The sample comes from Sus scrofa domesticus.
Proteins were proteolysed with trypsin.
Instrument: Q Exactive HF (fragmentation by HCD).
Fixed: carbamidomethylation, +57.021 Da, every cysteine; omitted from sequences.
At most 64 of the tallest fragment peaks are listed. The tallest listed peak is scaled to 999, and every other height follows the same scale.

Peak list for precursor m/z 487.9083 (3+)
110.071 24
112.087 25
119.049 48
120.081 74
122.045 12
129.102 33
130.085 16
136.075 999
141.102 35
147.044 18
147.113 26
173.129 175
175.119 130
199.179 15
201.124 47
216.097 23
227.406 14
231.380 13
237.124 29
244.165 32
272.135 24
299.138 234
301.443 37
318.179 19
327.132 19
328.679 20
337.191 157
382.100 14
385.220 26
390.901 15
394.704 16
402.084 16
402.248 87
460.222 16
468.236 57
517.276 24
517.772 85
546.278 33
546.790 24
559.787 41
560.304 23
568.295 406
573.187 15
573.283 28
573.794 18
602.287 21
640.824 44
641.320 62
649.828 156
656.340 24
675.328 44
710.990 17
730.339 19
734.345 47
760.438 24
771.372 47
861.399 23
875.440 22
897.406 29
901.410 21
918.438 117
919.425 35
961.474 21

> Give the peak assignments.
- 175.12: y1 +R
- 402.25: y3 +LN
- 517.28: y4 +D
- 337.19: y5++ +R
- 394.70: y6++ +D
- 468.24: y7++ +F
- 517.77: y8++ +V
- 568.30: y9++ +T
- 649.83: y10++ +Y
- 327.13: b2 +YY
- 272.14: y2-NH3
- 385.22: y3-NH3
- 656.34: y5-NH3
- 328.68: y5-NH3++
- 771.37: y6-NH3
- 918.44: y7-NH3
- 559.79: y9-NH3++
- 640.82: y10-H2O++
- 641.32: y10-NH3++
- 299.14: a2
- 173.13: int(TV-CO)
- 201.12: int(TV)
- 112.09: imm R-NH3
- 120.08: imm F
- 136.08: imm Y

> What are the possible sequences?
1) YYTVFDRDLNR (confidence 99%)

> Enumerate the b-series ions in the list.
b2.

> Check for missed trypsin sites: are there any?
1 altogether: after R7.

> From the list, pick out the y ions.
y1, y3, y4, y5, y6, y7, y8, y9 and y10.